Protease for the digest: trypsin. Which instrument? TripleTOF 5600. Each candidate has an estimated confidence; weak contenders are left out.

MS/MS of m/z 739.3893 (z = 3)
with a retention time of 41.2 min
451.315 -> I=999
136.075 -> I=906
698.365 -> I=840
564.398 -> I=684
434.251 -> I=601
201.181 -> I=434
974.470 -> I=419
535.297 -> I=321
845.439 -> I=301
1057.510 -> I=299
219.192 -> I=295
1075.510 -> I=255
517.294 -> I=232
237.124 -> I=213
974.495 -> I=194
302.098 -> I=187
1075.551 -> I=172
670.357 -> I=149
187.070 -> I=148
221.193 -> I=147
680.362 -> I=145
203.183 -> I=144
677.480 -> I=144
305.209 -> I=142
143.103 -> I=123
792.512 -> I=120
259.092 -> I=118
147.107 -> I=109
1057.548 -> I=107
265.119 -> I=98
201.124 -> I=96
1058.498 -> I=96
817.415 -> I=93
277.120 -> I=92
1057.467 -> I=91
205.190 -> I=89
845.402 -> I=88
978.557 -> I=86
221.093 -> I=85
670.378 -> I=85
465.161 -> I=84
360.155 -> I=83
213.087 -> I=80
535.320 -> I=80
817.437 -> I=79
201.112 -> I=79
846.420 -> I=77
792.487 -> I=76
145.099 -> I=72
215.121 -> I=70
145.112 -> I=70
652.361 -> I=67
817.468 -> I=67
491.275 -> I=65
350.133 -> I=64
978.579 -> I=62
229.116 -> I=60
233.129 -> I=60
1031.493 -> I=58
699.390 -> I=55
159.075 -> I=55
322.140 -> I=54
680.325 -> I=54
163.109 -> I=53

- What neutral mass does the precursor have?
  Applying (m/z − 1.00728) × 3 yields 2215.146 Da.

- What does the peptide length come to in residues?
  It has 13 residues.

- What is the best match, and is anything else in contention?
  [+304.2054]-ETYFETYGEDLLK[+304.2054] [0.99]

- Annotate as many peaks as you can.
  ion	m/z
imm. Y	136.08
int. GE-28	159.08
int. GE	187.07
int. DL	229.12
int. TY-28	237.12
int. TY	265.12
int. GED	302.10
whole tag	305.21
int. TYG	322.14
int. YGE	350.13
b1	434.25
y1	451.32
int. YGED	465.16
b2-18	517.29
b2	535.30
y2	564.40
a3	670.38
y3	677.48
b3-18	680.36
b3	698.37
y4	792.51
a4	817.44
b4	845.44
b5	974.47
y6	978.58
b6-18	1057.51
b6	1075.51

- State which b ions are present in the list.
  b1, b2, b3, b4, b5 and b6.

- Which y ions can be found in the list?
  y1, y2, y3, y4 and y6.

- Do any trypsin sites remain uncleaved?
  None.